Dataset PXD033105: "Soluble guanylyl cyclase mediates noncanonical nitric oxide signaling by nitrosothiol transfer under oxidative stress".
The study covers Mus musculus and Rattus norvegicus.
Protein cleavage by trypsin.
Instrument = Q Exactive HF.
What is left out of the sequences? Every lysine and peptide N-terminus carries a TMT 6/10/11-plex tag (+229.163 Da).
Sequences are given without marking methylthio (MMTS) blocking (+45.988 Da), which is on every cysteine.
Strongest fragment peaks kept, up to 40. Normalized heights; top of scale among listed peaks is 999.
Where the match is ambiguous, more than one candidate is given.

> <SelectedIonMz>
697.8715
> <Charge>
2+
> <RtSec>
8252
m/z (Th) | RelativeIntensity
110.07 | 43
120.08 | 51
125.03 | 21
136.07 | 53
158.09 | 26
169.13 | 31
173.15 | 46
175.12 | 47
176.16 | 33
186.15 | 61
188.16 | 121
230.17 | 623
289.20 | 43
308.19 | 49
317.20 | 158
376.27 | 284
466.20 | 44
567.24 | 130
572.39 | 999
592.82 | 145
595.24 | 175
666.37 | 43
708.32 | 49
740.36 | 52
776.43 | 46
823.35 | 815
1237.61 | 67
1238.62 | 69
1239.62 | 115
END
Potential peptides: {"SCEIDPVK": 0.99}
Mods: only the fixed ones
Molecular formula: C54[13C]8H105N11[15N]2O18S2
Calculated monoisotopic mass: 1393.7351 Da
Precursor mass error: -4.8 ppm
Bond coverage: 6 of 7
Precursor neutral mass: 1393.728 Da
Fragment annotation:
- y1, 376.27
- y3, 572.39
- b1, 317.20
- b2, 466.20
- b3, 595.24
- b4, 708.32
- b5, 823.35
- a1, 289.20
- a3, 567.24
- whole tag, 230.17